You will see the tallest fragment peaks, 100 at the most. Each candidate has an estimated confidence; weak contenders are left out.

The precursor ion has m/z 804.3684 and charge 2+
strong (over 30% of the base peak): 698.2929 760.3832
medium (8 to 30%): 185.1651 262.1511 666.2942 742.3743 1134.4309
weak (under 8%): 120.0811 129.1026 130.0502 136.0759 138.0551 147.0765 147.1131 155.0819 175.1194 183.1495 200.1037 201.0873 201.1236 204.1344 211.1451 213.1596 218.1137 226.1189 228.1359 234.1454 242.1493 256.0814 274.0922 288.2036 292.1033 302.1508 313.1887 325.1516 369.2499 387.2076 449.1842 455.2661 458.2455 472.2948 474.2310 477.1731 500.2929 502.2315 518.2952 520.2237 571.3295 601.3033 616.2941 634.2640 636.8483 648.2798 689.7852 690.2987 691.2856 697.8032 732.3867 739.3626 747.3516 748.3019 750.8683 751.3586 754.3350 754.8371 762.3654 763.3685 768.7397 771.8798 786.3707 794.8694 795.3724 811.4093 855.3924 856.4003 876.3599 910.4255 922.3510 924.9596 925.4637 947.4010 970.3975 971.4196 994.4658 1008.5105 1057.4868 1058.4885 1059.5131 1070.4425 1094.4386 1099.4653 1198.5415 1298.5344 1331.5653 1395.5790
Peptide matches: {"VIPGFM[+15.9949]AQGGC[+57.0215]PN[+0.9840]SR": "almost certain, 99%"}
Modified residues: oxidation on M6, carbamidomethylation on C11 and deamidation on N13
Backbone bonds with an ion: 12 of 14
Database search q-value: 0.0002
Residues whose order the peaks leave open: G4-F5, P12-N13
Fragment matches:
m/z 175.1194: y1
m/z 262.1511: y2
m/z 474.2310: y4
m/z 634.2640: y5
m/z 691.2856: y6
m/z 748.3019: y7
m/z 876.3599: y8
m/z 947.4010: y9
m/z 1094.4386: y10
m/z 1298.5344: y12
m/z 1395.5790: y13
m/z 698.2929: y13++
m/z 754.8371: y14++
m/z 213.1596: b2
m/z 666.2942: y13-CH4SO++
m/z 689.7852: y13-NH3++
m/z 185.1651: a2
m/z 795.3724: parent-H2O++
m/z 155.0819: int(PG)
m/z 183.1495: int(IP-CO)
m/z 200.1037: int(AQ)
m/z 211.1451: int(IP)
m/z 302.1508: int(PGF)
m/z 449.1842: int(PGFM[+15.9949])
m/z 520.2237: int(PGFM[+15.9949]A)
m/z 648.2798: int(PGFM[+15.9949]AQ)
m/z 120.0811: F immonium

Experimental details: Digestion enzyme: trypsin. Recorded with HCD fragmentation (instrument: Q Exactive).